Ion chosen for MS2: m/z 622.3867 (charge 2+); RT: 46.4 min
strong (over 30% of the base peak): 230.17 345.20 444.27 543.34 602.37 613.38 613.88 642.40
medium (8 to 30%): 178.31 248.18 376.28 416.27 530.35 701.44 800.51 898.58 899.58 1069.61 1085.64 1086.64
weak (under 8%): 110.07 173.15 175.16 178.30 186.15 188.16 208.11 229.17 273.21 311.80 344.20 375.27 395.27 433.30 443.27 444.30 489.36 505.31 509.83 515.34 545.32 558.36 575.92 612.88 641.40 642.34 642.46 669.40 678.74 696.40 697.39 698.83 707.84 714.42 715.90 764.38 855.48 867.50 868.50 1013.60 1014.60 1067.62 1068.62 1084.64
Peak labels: y1 = 376.28 | y2 = 505.31 | y3 = 602.37 | y4 = 701.44 | y5 = 800.51 | y6 = 899.58 | b1 = 345.20 | b2 = 444.27 | b3 = 543.34 | b4 = 642.40 | b6 = 868.50 | a2 = 416.27 | a3 = 515.34 | precursor-H2O++ = 613.38 | precursor-NH3++ = 613.88 | intact tag = 230.17
Proposed peptide: (tmt)-DVVVPEK(tmt)
Confidence: confident
Formula: C51[13C]8H100N10[15N]2O16
Precursor mass error: -0.1 ppm
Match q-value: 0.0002
Measured neutral mass: 1242.759 Da
Residues the ladder does not order: none

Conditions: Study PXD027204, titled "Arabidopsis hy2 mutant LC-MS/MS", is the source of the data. Source organism: Arabidopsis thaliana. Sample conditions: strain: Col-4; material: seedlings; genotype: wild type; medium: half-strength Murashige and Skoog, 1% sucrose, agar; fraction: 5. Protease for the digest: trypsin. MS/MS on Orbitrap Fusion Lumos, fragmentation by HCD.